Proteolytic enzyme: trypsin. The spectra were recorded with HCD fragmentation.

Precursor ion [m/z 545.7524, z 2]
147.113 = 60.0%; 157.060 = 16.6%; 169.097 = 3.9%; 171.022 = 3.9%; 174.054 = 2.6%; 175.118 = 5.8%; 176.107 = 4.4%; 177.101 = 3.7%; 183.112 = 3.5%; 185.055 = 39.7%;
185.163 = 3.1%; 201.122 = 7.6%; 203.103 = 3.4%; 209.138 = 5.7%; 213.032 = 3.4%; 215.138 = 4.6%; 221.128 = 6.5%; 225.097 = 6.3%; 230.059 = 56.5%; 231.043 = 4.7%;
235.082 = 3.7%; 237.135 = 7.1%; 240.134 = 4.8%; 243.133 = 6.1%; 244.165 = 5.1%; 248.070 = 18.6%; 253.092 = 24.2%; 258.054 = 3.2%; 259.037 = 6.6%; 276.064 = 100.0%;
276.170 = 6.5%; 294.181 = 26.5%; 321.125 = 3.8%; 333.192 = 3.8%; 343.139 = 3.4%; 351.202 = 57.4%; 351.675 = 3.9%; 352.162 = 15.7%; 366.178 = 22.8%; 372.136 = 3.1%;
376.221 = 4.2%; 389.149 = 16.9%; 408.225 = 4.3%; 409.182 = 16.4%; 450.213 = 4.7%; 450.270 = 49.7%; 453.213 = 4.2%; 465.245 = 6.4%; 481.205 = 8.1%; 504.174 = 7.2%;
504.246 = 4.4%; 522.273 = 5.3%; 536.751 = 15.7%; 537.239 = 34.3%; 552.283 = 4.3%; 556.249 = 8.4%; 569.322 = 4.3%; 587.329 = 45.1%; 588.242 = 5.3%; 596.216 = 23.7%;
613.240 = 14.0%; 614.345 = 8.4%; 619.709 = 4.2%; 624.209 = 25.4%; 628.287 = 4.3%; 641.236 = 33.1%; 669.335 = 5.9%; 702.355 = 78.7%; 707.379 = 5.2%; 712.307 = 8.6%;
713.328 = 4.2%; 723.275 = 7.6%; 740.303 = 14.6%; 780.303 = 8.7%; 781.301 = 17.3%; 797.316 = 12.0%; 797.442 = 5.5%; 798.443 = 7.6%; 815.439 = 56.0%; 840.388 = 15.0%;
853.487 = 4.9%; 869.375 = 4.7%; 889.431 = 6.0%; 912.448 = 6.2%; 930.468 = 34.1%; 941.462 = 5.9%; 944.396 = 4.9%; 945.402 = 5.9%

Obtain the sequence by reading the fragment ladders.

At charge 2+, a precursor m/z of 545.7524 gives a neutral mass of 1089.490 Da.

Beginning at water plus a proton (19.018), read the y ions from the C-terminus:
y1 147.113: +128.095 = K
y2 294.181: +147.068 = F
y3 351.202: +57.021 = G
y4 450.270: +99.068 = V
y5 587.329: +137.059 = H
y6 702.355: +115.026 = D
y7 815.439: +113.084 = L/I
y8 930.468: +115.029 = D
Whole peptide (MH+) minus the last y ion: 160.03 = C(+57.02)

Take a proton (1.007) as the start and read the b series from the N-terminus:
b2 276.064: +275.057 = a gap, perhaps C(+57.02) + D
b3 389.149: +113.085 = L/I
b4 504.174: +115.025 = D
b5 641.236: +137.062 = H
b6 740.303: +99.067 = V
b7 797.316: +57.013 = G
b8 944.396: +147.080 = F
Delta mass, final b ion to full peptide (MH+ minus water): 128.09 = K

C(cam)DIDHVGFK matches; calculated mass 1089.491 Da. The masses do not tell L from I, so that choice is not read from the ladders.

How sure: almost certain, 99%
Ions assigned: {"y1": 147.113, "int. HV-28": 209.138, "int. DH-28": 225.097, "int. HV": 237.135, "a2": 248.070, "int. DH": 253.092, "b2-18": 258.054, "b2": 276.064, "y2-18": 276.170, "y2": 294.181, "b5(2+)": 321.125, "y3-18": 333.192, "y3": 351.202, "int. DHV": 352.162, "int. IDH": 366.178, "b3": 389.149, "y7(2+)": 408.225, "int. DHVG": 409.182, "y4": 450.270, "int. IDHV": 465.245, "int. DIDH": 481.205, "b4": 504.174, "p-18(2+)": 536.751, "p-17(2+)": 537.239, "y5": 587.329, "a5": 613.240, "b5": 641.236, "y6": 702.355, "a6": 712.307, "b6": 740.303, "b7": 797.316, "y7": 815.439, "y8-18": 912.448, "y8": 930.468, "b8": 944.396, "b8+i": 945.402}